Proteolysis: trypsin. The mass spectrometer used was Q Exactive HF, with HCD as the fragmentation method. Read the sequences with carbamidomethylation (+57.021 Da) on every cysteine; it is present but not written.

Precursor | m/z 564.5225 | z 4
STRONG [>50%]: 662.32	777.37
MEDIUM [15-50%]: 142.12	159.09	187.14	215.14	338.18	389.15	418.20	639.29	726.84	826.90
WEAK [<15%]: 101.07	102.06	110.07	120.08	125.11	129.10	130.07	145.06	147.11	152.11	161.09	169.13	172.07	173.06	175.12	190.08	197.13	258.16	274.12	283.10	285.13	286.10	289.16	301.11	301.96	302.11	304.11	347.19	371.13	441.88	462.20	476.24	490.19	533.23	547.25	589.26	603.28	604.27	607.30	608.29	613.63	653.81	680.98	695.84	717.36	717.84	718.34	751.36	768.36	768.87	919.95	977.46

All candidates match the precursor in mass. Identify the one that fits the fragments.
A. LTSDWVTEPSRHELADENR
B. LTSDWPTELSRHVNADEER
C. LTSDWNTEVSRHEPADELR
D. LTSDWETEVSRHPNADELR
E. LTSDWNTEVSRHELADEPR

The peptide is LTSDWVTEPSRHELADENR (A).

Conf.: 0.99
Ions assigned:
  777.37 y13++
  662.32 y11++
  159.09 Imm-W
  826.90 y14++
  187.14 a2+
  215.14 b2+
  389.15 int(SDW)
  726.84 y12++
  418.20 y3+
  604.27 y5+
  289.16 y2+
  919.95 y15++
  102.06 Imm-E
  717.36 y6+
  197.13 b2-H2O+
  302.11 int(DW)
  175.12 y1+
  533.23 y4+
  304.11 int(TSD)
  441.88 y11+++
  768.87 y13-H2O++ isotope
  607.30 int(PSRHE)
  490.19 int(TSDW)
  653.81 y11-NH3++
  977.46 y16++
  718.34 y12-NH3++
  680.98 y17+++
  110.07 Imm-H
  717.84 y12-H2O++
  274.12 int(DW-CO)
  286.10 int(TSD-H2O)
  371.13 int(SDW-H2O)
  603.28 b5+
  613.63 y15+++
  768.36 y13-H2O++